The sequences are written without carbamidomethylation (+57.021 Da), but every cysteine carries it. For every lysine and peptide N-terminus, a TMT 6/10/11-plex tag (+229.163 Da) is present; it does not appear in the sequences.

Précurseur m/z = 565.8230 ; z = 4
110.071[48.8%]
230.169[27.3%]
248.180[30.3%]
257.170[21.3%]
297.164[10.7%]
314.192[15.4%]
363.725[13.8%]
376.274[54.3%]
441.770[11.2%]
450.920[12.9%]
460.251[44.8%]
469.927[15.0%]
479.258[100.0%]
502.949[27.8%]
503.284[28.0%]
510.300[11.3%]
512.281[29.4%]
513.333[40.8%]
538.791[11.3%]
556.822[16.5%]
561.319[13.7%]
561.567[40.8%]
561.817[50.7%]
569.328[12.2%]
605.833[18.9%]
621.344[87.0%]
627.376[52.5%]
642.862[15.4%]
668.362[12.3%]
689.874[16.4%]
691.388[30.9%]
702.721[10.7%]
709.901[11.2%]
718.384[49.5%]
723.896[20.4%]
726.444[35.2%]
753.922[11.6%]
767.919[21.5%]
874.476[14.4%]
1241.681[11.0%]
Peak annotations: 376.274 y1; 513.333 y2; 257.170 y2++; 627.376 y3; 314.192 y3++; 726.444 y4; 363.725 y4++; 441.770 y6++; 510.300 y7++; 556.822 b7++; 1241.681 b8; 621.344 b8++; 689.874 b9++; 460.251 b9+++; 718.384 b10++; 479.258 b10+++; 767.919 b11++; 512.281 b11+++; 874.476 b13++; 561.319 p-H2O++++; 561.567 p-NH3++++; 110.071 imm H; 230.169 tag ion; 561.817 p-NH3++++ 13C
Best candidate: RIEQGIWEHGVVNHK
Estimated confidence: secure
Not ruled out: none in contention
PTMs: only the fixed ones
Molecular formula: C96[13C]8H164N28[15N]2O26
Calculated mass: 2259.2642 Da
Explained intensity: 75%
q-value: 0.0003
Protein match: DUF1237 domain-containing protein (CTHT_0034030, G0S635)
Taxon: Chaetomium thermophilum

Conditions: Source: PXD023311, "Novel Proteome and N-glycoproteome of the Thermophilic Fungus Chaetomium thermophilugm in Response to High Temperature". The sample originates from Thermochaetoides thermophila. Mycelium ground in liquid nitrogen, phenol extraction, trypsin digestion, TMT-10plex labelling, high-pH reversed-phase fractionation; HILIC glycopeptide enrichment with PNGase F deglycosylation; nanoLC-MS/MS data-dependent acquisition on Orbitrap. Sample details: strain: CGMCC 3.17990; material: mycelium; medium: CCM medium; time: 3 days growth; temperature: 30, 50 and 55 °C mixed in one TMT set; fraction: 11. Cleavage enzyme: trypsin. The spectra come from Q Exactive Plus, and fragmentation was by HCD.